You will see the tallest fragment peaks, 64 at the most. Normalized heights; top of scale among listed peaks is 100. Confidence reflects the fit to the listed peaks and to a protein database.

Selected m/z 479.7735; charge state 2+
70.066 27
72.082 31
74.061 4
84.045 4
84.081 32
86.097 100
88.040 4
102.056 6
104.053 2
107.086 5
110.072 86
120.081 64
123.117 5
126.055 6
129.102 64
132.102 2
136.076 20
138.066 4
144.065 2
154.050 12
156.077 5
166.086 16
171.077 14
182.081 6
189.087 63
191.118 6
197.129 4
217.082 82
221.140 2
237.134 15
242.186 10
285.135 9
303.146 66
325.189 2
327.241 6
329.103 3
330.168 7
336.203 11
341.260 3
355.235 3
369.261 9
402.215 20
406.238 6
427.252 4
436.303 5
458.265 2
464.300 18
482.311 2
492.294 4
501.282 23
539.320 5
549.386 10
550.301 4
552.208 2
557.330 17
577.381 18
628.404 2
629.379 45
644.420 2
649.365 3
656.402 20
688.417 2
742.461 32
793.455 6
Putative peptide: SELKVVHF (likely, 65%) or SLEKVVHF (long shot, 10%) or another sequence or form (long shot, 25%)
Two adjacent residues could be the other way round.
Neutral mass: 957.532 Da
Interpreted peaks for the leading candidate:
166.086  y1 +F
303.146  y2 +H
402.215  y3 +V
501.282  y4 +V
629.379  y5 +K
742.461  y6 +L
217.082  b2 +SE
330.168  b3 +L
458.265  b4 +K
557.330  b5 +V
656.402  b6 +V
793.455  b7 +H
285.135  y2-H2O
427.252  y7-H2O 2+
539.320  b5-H2O
189.087  a2
628.404  a6
237.134  int VH
242.186  int LK
327.241  int KVV
336.203  int VVH
464.300  int KVVH
72.082  imm. V
84.045  imm. E-H2O
84.081  imm. K-NH3
86.097  imm. L/I
102.056  imm. E
110.072  imm. H
120.081  imm. F

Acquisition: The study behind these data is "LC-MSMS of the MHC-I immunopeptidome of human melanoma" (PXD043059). The sample was taken from Homo sapiens. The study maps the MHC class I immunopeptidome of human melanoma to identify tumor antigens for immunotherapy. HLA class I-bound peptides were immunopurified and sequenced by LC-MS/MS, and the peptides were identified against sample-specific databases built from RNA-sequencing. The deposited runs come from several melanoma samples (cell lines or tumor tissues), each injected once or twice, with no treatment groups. Sample details: extract: MHC class I immunoprecipitated peptides. These are peptides measured without any protease digest. Acquired on orbitrap.